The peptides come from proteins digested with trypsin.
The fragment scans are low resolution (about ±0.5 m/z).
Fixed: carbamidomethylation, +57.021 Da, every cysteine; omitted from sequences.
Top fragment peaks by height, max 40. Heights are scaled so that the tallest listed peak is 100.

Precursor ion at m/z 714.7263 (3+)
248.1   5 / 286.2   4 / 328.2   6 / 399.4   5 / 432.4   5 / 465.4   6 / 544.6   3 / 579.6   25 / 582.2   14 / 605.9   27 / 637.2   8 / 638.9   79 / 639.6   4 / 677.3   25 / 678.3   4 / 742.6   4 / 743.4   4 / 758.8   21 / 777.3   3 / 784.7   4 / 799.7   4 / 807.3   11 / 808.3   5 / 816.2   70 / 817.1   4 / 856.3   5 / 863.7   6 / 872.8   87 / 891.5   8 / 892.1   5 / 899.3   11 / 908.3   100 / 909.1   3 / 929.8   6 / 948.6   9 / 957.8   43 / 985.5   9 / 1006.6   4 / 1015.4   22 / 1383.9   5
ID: IDVAIDDKDLDRVIEAITK
Reliability: firm
Mods: none; Calculated monoisotopic mass: 2141.1580 Da; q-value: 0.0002; Stretches of unproven order: L10-D11, R12-E15, T18-K19
Interpreted peaks:
248.1  y(2)
328.2  b(3)
399.4  b(4)
432.4  y(4)
465.4  y(8)++
579.6  y(10)++
582.2  y(15)+++
605.9  y(16)+++
637.2  y(11)++
638.9  y(17)+++
677.3  y(18)+++
742.6  b(7)
758.8  y(13)++
807.3  y(14)-H2O++
816.2  y(14)++
856.3  b(15)++
863.7  y(15)-H2O++
872.8  y(15)++
891.5  b(16)++
899.3  y(16)-H2O++
908.3  y(16)++
929.8  y(8)
957.8  y(17)++
985.5  b(9)
1015.4  y(18)++
1383.9  y(12)-NH3